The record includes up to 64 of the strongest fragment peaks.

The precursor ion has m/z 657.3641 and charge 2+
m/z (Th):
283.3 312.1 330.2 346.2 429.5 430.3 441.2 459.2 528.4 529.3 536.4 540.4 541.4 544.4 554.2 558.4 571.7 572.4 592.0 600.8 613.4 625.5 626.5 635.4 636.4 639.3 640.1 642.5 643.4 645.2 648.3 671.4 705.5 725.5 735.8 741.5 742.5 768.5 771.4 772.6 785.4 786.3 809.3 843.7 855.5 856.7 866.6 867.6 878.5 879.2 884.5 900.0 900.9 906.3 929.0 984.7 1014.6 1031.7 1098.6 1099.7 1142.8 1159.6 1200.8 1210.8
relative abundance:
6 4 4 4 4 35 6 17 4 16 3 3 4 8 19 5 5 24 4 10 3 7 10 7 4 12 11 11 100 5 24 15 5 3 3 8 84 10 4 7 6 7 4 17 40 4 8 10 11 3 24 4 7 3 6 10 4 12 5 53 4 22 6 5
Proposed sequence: LTDELVNVFQK(+8.01)
How sure: 99%
Runners-up: n/a
Chemical formula: C53[13C]6H96N12[15N]2O19
Error: +1.4 ppm
Bonds covered: 10 of 10
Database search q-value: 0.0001
From protein: Uncharacterized protein (NWMN_1635, A0A0H3KDC8)
Residues: 64-74
Protein's organism: Staphylococcus aureus
Precursor neutral mass: 1312.714 Da
Residues whose order the peaks leave open: none
Assigned peaks: y5 (643.4), y6 (742.5), y9 (1099.7), y7 (855.5), y3 (430.3), b8 (884.5), prec-H2O++ (648.3), b5 (572.4), b10 (1159.6), b5-H2O (554.2), b4 (459.2), y4 (529.3), b6 (671.4), b9 (1031.7), y10++ (600.8), y8 (984.7), a5 (544.4), b4-H2O (441.2), b7 (785.4), y2 (283.3), y10 (1200.8), b9-NH3 (1014.6), b3 (330.2), y6-NH3 (725.5)

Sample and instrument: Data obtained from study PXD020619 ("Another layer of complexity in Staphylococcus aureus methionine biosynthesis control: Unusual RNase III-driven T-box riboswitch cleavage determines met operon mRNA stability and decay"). The sample comes from Staphylococcus aureus subsp. aureus str. Newman. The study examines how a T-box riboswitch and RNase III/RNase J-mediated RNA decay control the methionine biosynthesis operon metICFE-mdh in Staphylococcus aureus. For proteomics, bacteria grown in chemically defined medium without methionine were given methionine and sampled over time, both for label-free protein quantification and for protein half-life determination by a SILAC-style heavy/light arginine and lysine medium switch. Proteolysis: trypsin. For these spectra the fragmentation method was CID. Low-resolution MS/MS; allow 0.5 m/z on fragment masses.